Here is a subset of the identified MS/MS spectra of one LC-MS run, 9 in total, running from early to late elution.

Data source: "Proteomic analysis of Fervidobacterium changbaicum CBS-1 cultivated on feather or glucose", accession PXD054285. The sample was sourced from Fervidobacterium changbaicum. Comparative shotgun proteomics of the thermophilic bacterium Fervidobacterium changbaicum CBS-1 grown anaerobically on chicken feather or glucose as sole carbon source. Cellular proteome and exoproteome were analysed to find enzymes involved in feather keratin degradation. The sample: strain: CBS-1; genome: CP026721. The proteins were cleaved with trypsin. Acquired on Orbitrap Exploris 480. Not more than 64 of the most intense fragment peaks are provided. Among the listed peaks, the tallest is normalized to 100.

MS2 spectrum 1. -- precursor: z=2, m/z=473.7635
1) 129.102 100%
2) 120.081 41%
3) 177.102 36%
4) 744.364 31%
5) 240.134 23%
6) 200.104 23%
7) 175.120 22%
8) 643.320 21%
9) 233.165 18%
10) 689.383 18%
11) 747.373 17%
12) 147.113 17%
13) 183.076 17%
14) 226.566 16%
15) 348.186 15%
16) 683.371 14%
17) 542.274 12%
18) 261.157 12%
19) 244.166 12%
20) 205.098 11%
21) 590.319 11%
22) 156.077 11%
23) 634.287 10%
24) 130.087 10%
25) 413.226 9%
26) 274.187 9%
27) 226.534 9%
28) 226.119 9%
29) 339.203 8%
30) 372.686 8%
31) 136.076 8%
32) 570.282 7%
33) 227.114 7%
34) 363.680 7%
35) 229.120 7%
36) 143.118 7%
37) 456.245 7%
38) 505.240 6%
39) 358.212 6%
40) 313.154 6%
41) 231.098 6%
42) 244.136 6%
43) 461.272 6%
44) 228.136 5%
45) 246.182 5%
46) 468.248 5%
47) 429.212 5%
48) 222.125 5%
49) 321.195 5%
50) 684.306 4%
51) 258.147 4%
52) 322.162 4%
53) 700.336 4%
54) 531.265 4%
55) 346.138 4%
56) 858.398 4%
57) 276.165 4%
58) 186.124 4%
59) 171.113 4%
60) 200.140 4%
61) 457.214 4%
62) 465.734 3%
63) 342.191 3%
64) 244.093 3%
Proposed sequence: EKVEISNK [99%]
Error: -0.7 ppm
Intensity explained: 31%
Bonds covered: 6 of 7
Protein match: Protein-export membrane protein SecF (secF, A0ABX5QS89)
Fragment matches:
1) 129.102 100% "y1-H2O"
2) 120.081 41% "?"
3) 177.102 36% "?"
4) 744.364 31% "?"
5) 240.134 23% "b2-H2O"
6) 200.104 23% "?"
7) 175.120 22% "?"
8) 643.320 21% "?"
9) 233.165 18% "?"
10) 689.383 18% "y6"
11) 747.373 17% "?"
12) 147.113 17% "y1"
13) 183.076 17% "?"
14) 226.566 16% "?"
15) 348.186 15% "y3"
16) 683.371 14% "?"
17) 542.274 12% "?"
18) 261.157 12% "y2"
19) 244.166 12% "?"
20) 205.098 11% "?"
21) 590.319 11% "y5"
22) 156.077 11% "?"
23) 634.287 10% "?"
24) 130.087 10% "y1-NH3"
25) 413.226 9% "?"
26) 274.187 9% "?"
27) 226.534 9% "?"
28) 226.119 9% "?"
29) 339.203 8% "b3-H2O"
30) 372.686 8% "?"
31) 136.076 8% "?"
32) 570.282 7% "?"
33) 227.114 7% "?"
34) 363.680 7% "?"
35) 229.120 7% "?"
36) 143.118 7% "?"
37) 456.245 7% "?"
38) 505.240 6% "?"
39) 358.212 6% "?"
40) 313.154 6% "?"
41) 231.098 6% "?"
42) 244.136 6% "?"
43) 461.272 6% "y4"
44) 228.136 5% "?"
45) 246.182 5% "?"
46) 468.248 5% "b4-H2O"
47) 429.212 5% "?"
48) 222.125 5% "?"
49) 321.195 5% "?"
50) 684.306 4% "?"
51) 258.147 4% "b2"
52) 322.162 4% "?"
53) 700.336 4% "?"
54) 531.265 4% "?"
55) 346.138 4% "?"
56) 858.398 4% "?"
57) 276.165 4% "?"
58) 186.124 4% "?"
59) 171.113 4% "?"
60) 200.140 4% "?"
61) 457.214 4% "?"
62) 465.734 3% "?"
63) 342.191 3% "?"
64) 244.093 3% "?"

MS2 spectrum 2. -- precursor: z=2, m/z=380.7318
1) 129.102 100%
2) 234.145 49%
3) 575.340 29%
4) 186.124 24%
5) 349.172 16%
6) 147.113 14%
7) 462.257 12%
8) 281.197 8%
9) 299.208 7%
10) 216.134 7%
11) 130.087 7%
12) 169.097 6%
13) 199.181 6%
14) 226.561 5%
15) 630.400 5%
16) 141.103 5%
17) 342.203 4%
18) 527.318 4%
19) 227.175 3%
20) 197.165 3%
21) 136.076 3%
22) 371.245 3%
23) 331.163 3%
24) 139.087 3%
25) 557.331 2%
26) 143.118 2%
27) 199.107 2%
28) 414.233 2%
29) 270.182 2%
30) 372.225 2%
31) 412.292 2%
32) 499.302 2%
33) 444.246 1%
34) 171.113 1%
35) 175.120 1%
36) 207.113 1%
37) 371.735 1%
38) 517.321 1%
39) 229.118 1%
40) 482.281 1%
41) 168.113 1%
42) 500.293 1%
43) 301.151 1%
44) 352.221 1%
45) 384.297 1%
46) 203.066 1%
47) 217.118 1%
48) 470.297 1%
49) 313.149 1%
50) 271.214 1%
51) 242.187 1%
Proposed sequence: GKLIDSK [99%]
Error: -0.0 ppm
Intensity explained: 86%
Bonds covered: 6 of 6
Protein match: Peptide ABC transporter substrate-binding protein (CBS1_06675, A0ABX5QSF3)
Fragment matches:
1) 129.102 100% "y1-H2O"
2) 234.145 49% "y2"
3) 575.340 29% "y5"
4) 186.124 24% "b2"
5) 349.172 16% "y3"
6) 147.113 14% "y1"
7) 462.257 12% "y4"
8) 281.197 8% "b3-H2O"
9) 299.208 7% "b3"
10) 216.134 7% "y2-H2O"
11) 130.087 7% "y1-NH3"
12) 169.097 6% "b2-NH3"
13) 199.181 6% "int. LI-CO"
14) 226.561 5% "?"
15) 630.400 5% "?"
16) 141.103 5% "?"
17) 342.203 4% "int. LID"
18) 527.318 4% "b5"
19) 227.175 3% "int. LI"
20) 197.165 3% "?"
21) 136.076 3% "?"
22) 371.245 3% "?"
23) 331.163 3% "y3-H2O"
24) 139.087 3% "?"
25) 557.331 2% "y5-H2O"
26) 143.118 2% "?"
27) 199.107 2% "?"
28) 414.233 2% "?"
29) 270.182 2% "?"
30) 372.225 2% "?"
31) 412.292 2% "b4"
32) 499.302 2% "?"
33) 444.246 1% "y4-H2O"
34) 171.113 1% "?"
35) 175.120 1% "?"
36) 207.113 1% "?"
37) 371.735 1% "?"
38) 517.321 1% "?"
39) 229.118 1% "int. ID"
40) 482.281 1% "?"
41) 168.113 1% "b2-H2O"
42) 500.293 1% "?"
43) 301.151 1% "?"
44) 352.221 1% "y6++"
45) 384.297 1% "a4"
46) 203.066 1% "int. DS"
47) 217.118 1% "y2-NH3"
48) 470.297 1% "int. KLID"
49) 313.149 1% "?"
50) 271.214 1% "a3"
51) 242.187 1% "int. KL"

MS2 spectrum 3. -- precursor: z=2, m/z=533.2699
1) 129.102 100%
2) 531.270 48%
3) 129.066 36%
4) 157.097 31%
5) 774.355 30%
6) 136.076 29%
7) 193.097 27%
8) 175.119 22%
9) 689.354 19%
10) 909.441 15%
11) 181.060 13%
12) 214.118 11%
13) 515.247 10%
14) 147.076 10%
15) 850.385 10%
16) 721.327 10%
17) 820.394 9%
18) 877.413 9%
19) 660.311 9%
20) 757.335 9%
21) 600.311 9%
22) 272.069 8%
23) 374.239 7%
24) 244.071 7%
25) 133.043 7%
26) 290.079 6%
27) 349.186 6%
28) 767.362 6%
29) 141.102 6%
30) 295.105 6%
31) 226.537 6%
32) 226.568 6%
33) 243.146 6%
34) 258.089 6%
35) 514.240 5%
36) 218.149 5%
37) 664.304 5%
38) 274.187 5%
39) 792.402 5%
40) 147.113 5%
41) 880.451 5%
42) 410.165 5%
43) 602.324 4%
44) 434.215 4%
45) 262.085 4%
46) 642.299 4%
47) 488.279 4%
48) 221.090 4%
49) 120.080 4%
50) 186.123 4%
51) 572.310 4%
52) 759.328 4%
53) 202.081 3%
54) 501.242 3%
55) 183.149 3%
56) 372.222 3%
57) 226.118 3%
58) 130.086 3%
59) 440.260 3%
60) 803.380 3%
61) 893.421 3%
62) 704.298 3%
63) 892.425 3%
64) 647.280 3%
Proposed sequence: GVGYSNNKGVA [99%]
Error: +0.2 ppm
Intensity explained: 37%
Bonds covered: 8 of 10
Protein match: Ig-like domain (Group 3) (CBS1_04245, A0ABX5QRR5)
Fragment matches:
1) 129.102 100% "a2"
2) 531.270 48% "?"
3) 129.066 36% "?"
4) 157.097 31% "b2"
5) 774.355 30% "?"
6) 136.076 29% "imm. Y"
7) 193.097 27% "?"
8) 175.119 22% "?"
9) 689.354 19% "y7"
10) 909.441 15% "y9"
11) 181.060 13% "?"
12) 214.118 11% "b3"
13) 515.247 10% "?"
14) 147.076 10% "?"
15) 850.385 10% "?"
16) 721.327 10% "?"
17) 820.394 9% "b8"
18) 877.413 9% "b9"
19) 660.311 9% "?"
20) 757.335 9% "?"
21) 600.311 9% "?"
22) 272.069 8% "?"
23) 374.239 7% "y4"
24) 244.071 7% "?"
25) 133.043 7% "?"
26) 290.079 6% "?"
27) 349.186 6% "?"
28) 767.362 6% "?"
29) 141.102 6% "?"
30) 295.105 6% "?"
31) 226.537 6% "?"
32) 226.568 6% "?"
33) 243.146 6% "?"
34) 258.089 6% "?"
35) 514.240 5% "?"
36) 218.149 5% "?"
37) 664.304 5% "?"
38) 274.187 5% "?"
39) 792.402 5% "a8"
40) 147.113 5% "?"
41) 880.451 5% "?"
42) 410.165 5% "?"
43) 602.324 4% "y6"
44) 434.215 4% "?"
45) 262.085 4% "?"
46) 642.299 4% "?"
47) 488.279 4% "y5"
48) 221.090 4% "?"
49) 120.080 4% "?"
50) 186.123 4% "a3"
51) 572.310 4% "?"
52) 759.328 4% "?"
53) 202.081 3% "?"
54) 501.242 3% "?"
55) 183.149 3% "?"
56) 372.222 3% "?"
57) 226.118 3% "?"
58) 130.086 3% "?"
59) 440.260 3% "?"
60) 803.380 3% "?"
61) 893.421 3% "?"
62) 704.298 3% "?"
63) 892.425 3% "?"
64) 647.280 3% "?"

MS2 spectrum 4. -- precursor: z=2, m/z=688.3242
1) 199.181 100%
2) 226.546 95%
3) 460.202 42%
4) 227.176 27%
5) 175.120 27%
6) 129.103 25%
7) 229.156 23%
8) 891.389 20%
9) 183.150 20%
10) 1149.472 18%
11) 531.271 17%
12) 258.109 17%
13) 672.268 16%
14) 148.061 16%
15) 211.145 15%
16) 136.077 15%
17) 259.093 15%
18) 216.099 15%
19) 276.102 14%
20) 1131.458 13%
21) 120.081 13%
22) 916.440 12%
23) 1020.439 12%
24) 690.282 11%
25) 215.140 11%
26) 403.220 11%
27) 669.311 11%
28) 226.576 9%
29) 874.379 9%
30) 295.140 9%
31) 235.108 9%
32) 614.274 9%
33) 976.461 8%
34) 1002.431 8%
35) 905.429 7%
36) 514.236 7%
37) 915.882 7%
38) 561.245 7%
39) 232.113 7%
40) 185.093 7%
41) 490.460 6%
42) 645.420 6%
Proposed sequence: LLEEGKDMPSQE [90%]
Error: +0.1 ppm
Intensity explained: 43%
Bonds covered: 5 of 11
Protein match: Glycosyltransferase family 2 protein (CBS1_06790, A0ABX5QT46)
Fragment matches:
1) 199.181 100% "a2"
2) 226.546 95% "?"
3) 460.202 42% "y4"
4) 227.176 27% "b2"
5) 175.120 27% "?"
6) 129.103 25% "?"
7) 229.156 23% "?"
8) 891.389 20% "y8"
9) 183.150 20% "?"
10) 1149.472 18% "y10"
11) 531.271 17% "?"
12) 258.109 17% "y2-H2O"
13) 672.268 16% "?"
14) 148.061 16% "y1"
15) 211.145 15% "?"
16) 136.077 15% "?"
17) 259.093 15% "y2-NH3"
18) 216.099 15% "int. SQ"
19) 276.102 14% "?"
20) 1131.458 13% "y10-H2O"
21) 120.081 13% "?"
22) 916.440 12% "b8"
23) 1020.439 12% "y9"
24) 690.282 11% "?"
25) 215.140 11% "?"
26) 403.220 11% "?"
27) 669.311 11% "?"
28) 226.576 9% "?"
29) 874.379 9% "?"
30) 295.140 9% "?"
31) 235.108 9% "?"
32) 614.274 9% "?"
33) 976.461 8% "?"
34) 1002.431 8% "y9-H2O"
35) 905.429 7% "?"
36) 514.236 7% "?"
37) 915.882 7% "?"
38) 561.245 7% "?"
39) 232.113 7% "?"
40) 185.093 7% "int. PS"
41) 490.460 6% "?"
42) 645.420 6% "?"

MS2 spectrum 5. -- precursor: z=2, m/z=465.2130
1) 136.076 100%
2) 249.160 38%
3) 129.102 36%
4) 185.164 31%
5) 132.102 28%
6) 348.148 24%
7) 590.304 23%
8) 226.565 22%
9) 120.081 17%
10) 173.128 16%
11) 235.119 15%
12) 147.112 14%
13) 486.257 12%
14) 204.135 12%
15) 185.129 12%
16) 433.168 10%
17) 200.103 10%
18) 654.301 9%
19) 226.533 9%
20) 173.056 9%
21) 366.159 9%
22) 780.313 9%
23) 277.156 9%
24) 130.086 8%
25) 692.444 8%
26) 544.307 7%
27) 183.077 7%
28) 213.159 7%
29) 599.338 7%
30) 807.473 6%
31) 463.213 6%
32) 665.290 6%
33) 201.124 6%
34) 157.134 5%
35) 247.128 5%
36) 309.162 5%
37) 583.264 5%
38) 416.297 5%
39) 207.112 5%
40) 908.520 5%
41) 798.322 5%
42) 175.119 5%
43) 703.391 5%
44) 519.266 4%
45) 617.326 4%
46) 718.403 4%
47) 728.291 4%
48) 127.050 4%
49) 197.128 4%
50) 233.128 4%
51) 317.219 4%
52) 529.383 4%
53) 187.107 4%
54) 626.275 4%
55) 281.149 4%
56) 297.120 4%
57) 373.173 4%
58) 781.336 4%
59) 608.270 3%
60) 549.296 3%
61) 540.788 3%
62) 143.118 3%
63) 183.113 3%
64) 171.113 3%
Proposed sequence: HPMPYGDL [99%]
Error: +0.2 ppm
Intensity explained: 33%
Bonds covered: 6 of 7
Protein match: GTPase (CBS1_02390, A0ABX5QQP5)
Fragment matches:
1) 136.076 100% "imm. Y"
2) 249.160 38% "?"
3) 129.102 36% "?"
4) 185.164 31% "?"
5) 132.102 28% "y1"
6) 348.148 24% "b3-H2O"
7) 590.304 23% "?"
8) 226.565 22% "?"
9) 120.081 17% "?"
10) 173.128 16% "?"
11) 235.119 15% "b2"
12) 147.112 14% "?"
13) 486.257 12% "?"
14) 204.135 12% "?"
15) 185.129 12% "?"
16) 433.168 10% "int. PYGD"
17) 200.103 10% "?"
18) 654.301 9% "?"
19) 226.533 9% "?"
20) 173.056 9% "?"
21) 366.159 9% "b3"
22) 780.313 9% "b7-H2O"
23) 277.156 9% "?"
24) 130.086 8% "?"
25) 692.444 8% "?"
26) 544.307 7% "?"
27) 183.077 7% "?"
28) 213.159 7% "?"
29) 599.338 7% "?"
30) 807.473 6% "?"
31) 463.213 6% "b4"
32) 665.290 6% "b6-H2O"
33) 201.124 6% "?"
34) 157.134 5% "?"
35) 247.128 5% "y2"
36) 309.162 5% "?"
37) 583.264 5% "?"
38) 416.297 5% "?"
39) 207.112 5% "?"
40) 908.520 5% "?"
41) 798.322 5% "b7"
42) 175.119 5% "?"
43) 703.391 5% "?"
44) 519.266 4% "?"
45) 617.326 4% "?"
46) 718.403 4% "?"
47) 728.291 4% "?"
48) 127.050 4% "?"
49) 197.128 4% "?"
50) 233.128 4% "?"
51) 317.219 4% "?"
52) 529.383 4% "?"
53) 187.107 4% "?"
54) 626.275 4% "b5"
55) 281.149 4% "?"
56) 297.120 4% "?"
57) 373.173 4% "?"
58) 781.336 4% "?"
59) 608.270 3% "b5-H2O"
60) 549.296 3% "?"
61) 540.788 3% "?"
62) 143.118 3% "?"
63) 183.113 3% "?"
64) 171.113 3% "?"

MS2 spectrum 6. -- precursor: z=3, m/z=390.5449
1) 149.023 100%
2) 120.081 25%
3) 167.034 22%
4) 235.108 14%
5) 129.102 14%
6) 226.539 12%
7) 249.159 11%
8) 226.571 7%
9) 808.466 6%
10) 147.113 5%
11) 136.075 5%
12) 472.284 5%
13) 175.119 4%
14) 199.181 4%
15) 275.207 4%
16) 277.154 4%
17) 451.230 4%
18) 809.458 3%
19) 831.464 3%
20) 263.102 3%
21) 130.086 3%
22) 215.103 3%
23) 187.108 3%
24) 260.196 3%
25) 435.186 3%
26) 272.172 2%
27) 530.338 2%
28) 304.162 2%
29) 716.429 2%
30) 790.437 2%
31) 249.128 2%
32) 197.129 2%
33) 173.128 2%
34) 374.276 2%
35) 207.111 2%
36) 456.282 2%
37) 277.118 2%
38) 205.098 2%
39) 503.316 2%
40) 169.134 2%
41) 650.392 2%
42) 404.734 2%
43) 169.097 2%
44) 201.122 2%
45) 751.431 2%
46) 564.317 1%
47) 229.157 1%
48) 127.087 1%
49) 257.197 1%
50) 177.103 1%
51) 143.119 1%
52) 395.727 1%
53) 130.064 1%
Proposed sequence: VDFGTFEVKK [99%]
Error: +0.0 ppm
Intensity explained: 24%
Bonds covered: 8 of 9
Protein match: HU family DNA-binding protein (CBS1_08035, A0ABX5QTF4)
Fragment matches:
1) 149.023 100% "?"
2) 120.081 25% "imm. F"
3) 167.034 22% "?"
4) 235.108 14% "?"
5) 129.102 14% "y1-H2O"
6) 226.539 12% "?"
7) 249.159 11% "?"
8) 226.571 7% "?"
9) 808.466 6% "y7"
10) 147.113 5% "y1"
11) 136.075 5% "?"
12) 472.284 5% "?"
13) 175.119 4% "?"
14) 199.181 4% "?"
15) 275.207 4% "y2"
16) 277.154 4% "?"
17) 451.230 4% "?"
18) 809.458 3% "?"
19) 831.464 3% "?"
20) 263.102 3% "?"
21) 130.086 3% "y1-NH3"
22) 215.103 3% "b2"
23) 187.108 3% "a2"
24) 260.196 3% "?"
25) 435.186 3% "?"
26) 272.172 2% "?"
27) 530.338 2% "?"
28) 304.162 2% "?"
29) 716.429 2% "?"
30) 790.437 2% "y7-H2O"
31) 249.128 2% "?"
32) 197.129 2% "?"
33) 173.128 2% "?"
34) 374.276 2% "y3"
35) 207.111 2% "?"
36) 456.282 2% "?"
37) 277.118 2% "?"
38) 205.098 2% "?"
39) 503.316 2% "y4"
40) 169.134 2% "?"
41) 650.392 2% "y5"
42) 404.734 2% "y7++"
43) 169.097 2% "?"
44) 201.122 2% "?"
45) 751.431 2% "y6"
46) 564.317 1% "?"
47) 229.157 1% "?"
48) 127.087 1% "?"
49) 257.197 1% "y2-H2O"
50) 177.103 1% "?"
51) 143.119 1% "?"
52) 395.727 1% "y7-H2O++"
53) 130.064 1% "?"

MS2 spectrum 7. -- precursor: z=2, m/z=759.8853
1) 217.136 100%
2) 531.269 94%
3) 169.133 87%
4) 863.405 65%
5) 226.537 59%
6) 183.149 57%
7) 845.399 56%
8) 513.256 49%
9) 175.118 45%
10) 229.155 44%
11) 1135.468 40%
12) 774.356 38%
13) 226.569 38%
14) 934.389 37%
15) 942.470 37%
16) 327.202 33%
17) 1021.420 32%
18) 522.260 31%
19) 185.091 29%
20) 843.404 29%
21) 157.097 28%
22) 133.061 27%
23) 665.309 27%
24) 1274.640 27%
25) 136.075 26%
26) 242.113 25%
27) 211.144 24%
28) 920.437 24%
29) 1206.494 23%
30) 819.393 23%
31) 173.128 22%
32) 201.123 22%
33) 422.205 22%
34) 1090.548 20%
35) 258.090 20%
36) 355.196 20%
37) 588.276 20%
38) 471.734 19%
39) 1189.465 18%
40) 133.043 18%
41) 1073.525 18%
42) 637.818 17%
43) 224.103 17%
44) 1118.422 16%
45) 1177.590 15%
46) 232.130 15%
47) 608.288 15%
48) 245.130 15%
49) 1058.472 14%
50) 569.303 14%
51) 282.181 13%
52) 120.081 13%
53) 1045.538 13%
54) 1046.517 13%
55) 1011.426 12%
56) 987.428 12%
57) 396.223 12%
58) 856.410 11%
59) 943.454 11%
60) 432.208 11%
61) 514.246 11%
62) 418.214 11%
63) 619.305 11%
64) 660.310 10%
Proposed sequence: IMPSGITYSHVTVN [99%]
Error: +0.8 ppm
Intensity explained: 19%
Bonds covered: 8 of 13
Protein match: 4Fe-4S dicluster domain-containing protein (CBS1_01715, A0ABX5QUE9)
Fragment matches:
1) 217.136 100% "a2"
2) 531.269 94% "?"
3) 169.133 87% "?"
4) 863.405 65% "?"
5) 226.537 59% "?"
6) 183.149 57% "?"
7) 845.399 56% "?"
8) 513.256 49% "?"
9) 175.118 45% "?"
10) 229.155 44% "?"
11) 1135.468 40% "?"
12) 774.356 38% "?"
13) 226.569 38% "?"
14) 934.389 37% "?"
15) 942.470 37% "?"
16) 327.202 33% "?"
17) 1021.420 32% "?"
18) 522.260 31% "?"
19) 185.091 29% "?"
20) 843.404 29% "?"
21) 157.097 28% "?"
22) 133.061 27% "y1"
23) 665.309 27% "?"
24) 1274.640 27% "y12"
25) 136.075 26% "imm. Y"
26) 242.113 25% "?"
27) 211.144 24% "?"
28) 920.437 24% "y8"
29) 1206.494 23% "?"
30) 819.393 23% "y7"
31) 173.128 22% "?"
32) 201.123 22% "?"
33) 422.205 22% "?"
34) 1090.548 20% "y10"
35) 258.090 20% "?"
36) 355.196 20% "?"
37) 588.276 20% "?"
38) 471.734 19% "?"
39) 1189.465 18% "?"
40) 133.043 18% "?"
41) 1073.525 18% "y10-NH3"
42) 637.818 17% "y12++"
43) 224.103 17% "?"
44) 1118.422 16% "?"
45) 1177.590 15% "y11"
46) 232.130 15% "y2"
47) 608.288 15% "?"
48) 245.130 15% "b2"
49) 1058.472 14% "?"
50) 569.303 14% "y5"
51) 282.181 13% "?"
52) 120.081 13% "?"
53) 1045.538 13% "?"
54) 1046.517 13% "?"
55) 1011.426 12% "?"
56) 987.428 12% "?"
57) 396.223 12% "?"
58) 856.410 11% "?"
59) 943.454 11% "?"
60) 432.208 11% "?"
61) 514.246 11% "?"
62) 418.214 11% "?"
63) 619.305 11% "?"
64) 660.310 10% "?"

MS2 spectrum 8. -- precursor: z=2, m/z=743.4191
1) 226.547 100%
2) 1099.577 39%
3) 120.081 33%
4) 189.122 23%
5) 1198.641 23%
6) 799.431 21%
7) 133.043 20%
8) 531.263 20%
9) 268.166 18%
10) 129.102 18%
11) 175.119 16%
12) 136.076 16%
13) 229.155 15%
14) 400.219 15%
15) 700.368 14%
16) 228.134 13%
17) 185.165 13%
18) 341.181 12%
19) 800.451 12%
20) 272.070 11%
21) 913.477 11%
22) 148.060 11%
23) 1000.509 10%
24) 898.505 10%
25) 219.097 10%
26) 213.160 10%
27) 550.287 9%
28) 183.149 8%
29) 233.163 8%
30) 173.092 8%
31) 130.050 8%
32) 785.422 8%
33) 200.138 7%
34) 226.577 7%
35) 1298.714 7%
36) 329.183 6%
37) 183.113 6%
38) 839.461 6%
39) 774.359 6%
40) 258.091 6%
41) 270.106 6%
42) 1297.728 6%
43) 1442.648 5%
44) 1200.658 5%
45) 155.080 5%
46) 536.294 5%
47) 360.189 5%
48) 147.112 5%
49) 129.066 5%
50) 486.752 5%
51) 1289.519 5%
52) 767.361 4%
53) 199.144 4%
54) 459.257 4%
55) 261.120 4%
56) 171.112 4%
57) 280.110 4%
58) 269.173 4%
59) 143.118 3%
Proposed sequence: ATLNPDKPYVVVLG [99%]
Error: -0.2 ppm
Intensity explained: 32%
Bonds covered: 7 of 13
Protein match: Phosphoglycerate kinase (pgk, A0ABX5QUW8)
Fragment matches:
1) 226.547 100% "?"
2) 1099.577 39% "b10"
3) 120.081 33% "?"
4) 189.122 23% "y2"
5) 1198.641 23% "b11"
6) 799.431 21% "?"
7) 133.043 20% "?"
8) 531.263 20% "?"
9) 268.166 18% "b3-H2O"
10) 129.102 18% "?"
11) 175.119 16% "?"
12) 136.076 16% "imm. Y"
13) 229.155 15% "?"
14) 400.219 15% "b4"
15) 700.368 14% "int. PDKPYV"
16) 228.134 13% "?"
17) 185.165 13% "?"
18) 341.181 12% "int. PDK"
19) 800.451 12% "?"
20) 272.070 11% "?"
21) 913.477 11% "?"
22) 148.060 11% "?"
23) 1000.509 10% "b9"
24) 898.505 10% "?"
25) 219.097 10% "?"
26) 213.160 10% "?"
27) 550.287 9% "b10++"
28) 183.149 8% "?"
29) 233.163 8% "?"
30) 173.092 8% "b2"
31) 130.050 8% "?"
32) 785.422 8% "?"
33) 200.138 7% "?"
34) 226.577 7% "?"
35) 1298.714 7% "?"
36) 329.183 6% "int. TLN"
37) 183.113 6% "?"
38) 839.461 6% "?"
39) 774.359 6% "?"
40) 258.091 6% "?"
41) 270.106 6% "?"
42) 1297.728 6% "b12"
43) 1442.648 5% "?"
44) 1200.658 5% "y11"
45) 155.080 5% "b2-H2O"
46) 536.294 5% "?"
47) 360.189 5% "int. PYV"
48) 147.112 5% "?"
49) 129.066 5% "?"
50) 486.752 5% "?"
51) 1289.519 5% "?"
52) 767.361 4% "?"
53) 199.144 4% "?"
54) 459.257 4% "int. PYVV"
55) 261.120 4% "?"
56) 171.112 4% "y2-H2O"
57) 280.110 4% "?"
58) 269.173 4% "?"
59) 143.118 3% "?"

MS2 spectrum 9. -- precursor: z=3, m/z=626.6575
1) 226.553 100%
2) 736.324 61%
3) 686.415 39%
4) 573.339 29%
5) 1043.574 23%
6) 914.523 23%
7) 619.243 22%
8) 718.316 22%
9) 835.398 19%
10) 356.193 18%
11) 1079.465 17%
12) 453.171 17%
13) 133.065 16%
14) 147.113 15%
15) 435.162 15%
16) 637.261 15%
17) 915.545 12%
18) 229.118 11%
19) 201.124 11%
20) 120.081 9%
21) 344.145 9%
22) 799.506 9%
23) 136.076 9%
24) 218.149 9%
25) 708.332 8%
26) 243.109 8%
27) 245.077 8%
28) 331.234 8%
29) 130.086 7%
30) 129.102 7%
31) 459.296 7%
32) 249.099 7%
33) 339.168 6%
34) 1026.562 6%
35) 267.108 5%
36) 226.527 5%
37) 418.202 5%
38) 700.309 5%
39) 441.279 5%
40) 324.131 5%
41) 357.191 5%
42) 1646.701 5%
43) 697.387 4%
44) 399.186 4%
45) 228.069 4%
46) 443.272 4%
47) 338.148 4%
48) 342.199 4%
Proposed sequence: EHADPSVVEDIINQLAK [99%]
Error: -1.3 ppm
Intensity explained: 72%
Bonds covered: 14 of 16
Protein match: YjbQ family protein (CBS1_08030, A0ABX5QT71)
Fragment matches:
1) 226.553 100% "?"
2) 736.324 61% "b7"
3) 686.415 39% "y6"
4) 573.339 29% "y5"
5) 1043.574 23% "y9"
6) 914.523 23% "y8"
7) 619.243 22% "b6-H2O"
8) 718.316 22% "b7-H2O"
9) 835.398 19% "b8"
10) 356.193 18% "int. INQ"
11) 1079.465 17% "b10"
12) 453.171 17% "b4"
13) 133.065 16% "?"
14) 147.113 15% "y1"
15) 435.162 15% "b4-H2O"
16) 637.261 15% "b6"
17) 915.545 12% "?"
18) 229.118 11% "int. VE"
19) 201.124 11% "y2-NH3"
20) 120.081 9% "?"
21) 344.145 9% "int. VED"
22) 799.506 9% "y7"
23) 136.076 9% "?"
24) 218.149 9% "y2"
25) 708.332 8% "a7"
26) 243.109 8% "int. NQ"
27) 245.077 8% "int. ED"
28) 331.234 8% "y3"
29) 130.086 7% "y1-NH3"
30) 129.102 7% "y1-H2O"
31) 459.296 7% "y4"
32) 249.099 7% "b2-H2O"
33) 339.168 6% "?"
34) 1026.562 6% "y9-NH3"
35) 267.108 5% "b2"
36) 226.527 5% "?"
37) 418.202 5% "b8++"
38) 700.309 5% "?"
39) 441.279 5% "y4-H2O"
40) 324.131 5% "int. HAD"
41) 357.191 5% "?"
42) 1646.701 5% "?"
43) 697.387 4% "?"
44) 399.186 4% "int. DPSV"
45) 228.069 4% "?"
46) 443.272 4% "?"
47) 338.148 4% "b3"
48) 342.199 4% "?"